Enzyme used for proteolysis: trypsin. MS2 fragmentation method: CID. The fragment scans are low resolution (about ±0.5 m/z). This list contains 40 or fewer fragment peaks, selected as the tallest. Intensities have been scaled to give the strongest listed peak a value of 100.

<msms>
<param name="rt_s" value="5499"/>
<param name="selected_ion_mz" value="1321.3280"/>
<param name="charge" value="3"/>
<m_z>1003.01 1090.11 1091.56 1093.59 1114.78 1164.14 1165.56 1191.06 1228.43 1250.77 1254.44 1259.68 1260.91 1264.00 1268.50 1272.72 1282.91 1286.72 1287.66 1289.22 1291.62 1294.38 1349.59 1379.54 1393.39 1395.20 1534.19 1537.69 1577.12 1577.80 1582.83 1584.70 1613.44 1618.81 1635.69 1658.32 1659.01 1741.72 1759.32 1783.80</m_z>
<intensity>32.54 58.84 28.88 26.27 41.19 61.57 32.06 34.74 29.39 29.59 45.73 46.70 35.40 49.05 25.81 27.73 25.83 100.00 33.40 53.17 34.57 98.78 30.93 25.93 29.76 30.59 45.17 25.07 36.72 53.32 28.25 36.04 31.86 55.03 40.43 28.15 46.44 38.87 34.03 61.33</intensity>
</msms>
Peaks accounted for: y10+ at 1165.56, y12+ +DV at 1379.54, y14+ +QQ at 1635.69, y19++ at 1090.11, y26+++ at 1003.01, y28++ +GT at 1582.83, b14+ at 1584.70, b23++ at 1291.62, b24++ +D at 1349.59, b28++ at 1577.12, b29++ +Y at 1658.32, b10-H2O+ at 1093.59
Putative IDs: {"MLVVLLQGTRENDDVVSEDLVQQDVQDLYEAGELK as its M+1 isotope": "very low, 35%", "MLVVLLQ[Deamidated]GTRENDDVVSEDLVQQDVQDLYEAGELK": "very low, 25%", "MLVVLLQGTREN[Deamidated]DDVVSEDLVQQDVQDLYEAGELK": "very low, 15%", "other": "very low, 25%"}